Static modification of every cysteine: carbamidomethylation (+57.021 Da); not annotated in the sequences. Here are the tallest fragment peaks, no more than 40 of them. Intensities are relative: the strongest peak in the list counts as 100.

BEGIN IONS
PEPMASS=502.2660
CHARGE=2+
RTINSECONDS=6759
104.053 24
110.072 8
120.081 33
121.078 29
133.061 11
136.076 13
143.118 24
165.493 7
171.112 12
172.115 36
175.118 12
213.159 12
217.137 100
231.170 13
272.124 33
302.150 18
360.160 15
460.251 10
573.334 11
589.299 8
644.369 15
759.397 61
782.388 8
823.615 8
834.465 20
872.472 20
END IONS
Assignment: MIDAIDAVR, probability 0.99
Mods: none; Molecular formula: C42H74N12O14S; Monoisotopic mass: 1002.5168 Da; Error: +0.6 ppm; Explained intensity: 54%; Bonds covered: 6 of 8; Protein: Chorismate synthase (LOC112289302, A9RTV8); Taxon: Physcomitrium patens; Neutral mass: 1002.517 Da; Residues whose order the peaks leave open: D6-V8
Fragment ions:
immonium M: 104.05
internal-AV-CO: 143.12
internal-AV: 171.11
y1: 175.12
a2: 217.14
b3: 360.16
y4: 460.25
y5: 573.33
y6: 644.37
y7: 759.40
y8: 872.47

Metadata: The biological material was derived from Physcomitrium patens. Digested with trypsin. Which instrument and fragmentation? Q Exactive and HCD.